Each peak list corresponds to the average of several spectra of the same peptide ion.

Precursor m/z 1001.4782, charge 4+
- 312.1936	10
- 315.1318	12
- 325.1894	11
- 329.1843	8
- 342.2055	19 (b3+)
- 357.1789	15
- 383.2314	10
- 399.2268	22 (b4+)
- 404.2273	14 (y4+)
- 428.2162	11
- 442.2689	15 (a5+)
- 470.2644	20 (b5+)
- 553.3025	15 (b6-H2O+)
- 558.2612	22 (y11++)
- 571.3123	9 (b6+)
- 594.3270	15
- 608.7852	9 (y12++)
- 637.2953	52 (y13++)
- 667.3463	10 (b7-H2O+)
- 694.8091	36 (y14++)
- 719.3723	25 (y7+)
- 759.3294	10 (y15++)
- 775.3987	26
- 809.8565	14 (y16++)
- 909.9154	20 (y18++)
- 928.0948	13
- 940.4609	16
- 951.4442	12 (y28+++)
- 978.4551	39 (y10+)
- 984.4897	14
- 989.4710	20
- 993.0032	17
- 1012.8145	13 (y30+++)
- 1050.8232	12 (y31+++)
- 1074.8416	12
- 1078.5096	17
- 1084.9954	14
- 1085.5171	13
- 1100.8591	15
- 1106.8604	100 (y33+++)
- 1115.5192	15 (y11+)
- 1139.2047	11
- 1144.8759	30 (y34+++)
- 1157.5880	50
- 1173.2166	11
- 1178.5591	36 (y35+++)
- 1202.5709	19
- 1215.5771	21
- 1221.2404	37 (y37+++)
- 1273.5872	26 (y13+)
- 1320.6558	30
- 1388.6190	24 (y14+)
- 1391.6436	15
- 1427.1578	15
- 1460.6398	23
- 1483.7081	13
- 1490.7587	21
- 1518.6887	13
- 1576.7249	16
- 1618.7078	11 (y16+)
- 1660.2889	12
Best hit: DLLGATNPANALAGTLRADYADSLTEN(+0.98)GTHGSDSVESAAR, probability 90%
Modifications: deamidation on N27; Calculated mass: 4001.8839 Da; Bonds covered: 18 of 39; From protein: Nucleoside diphosphate kinase (ndk, P0A763); Protein positions: 88-127; Order taken from the database: D1-L3, P8-A9, A11-L12, A13-D22, S23-L24, G31-D33, S34-E36, S37-R40

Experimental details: organism=Escherichia coli. MS/MS fragmentation: HCD.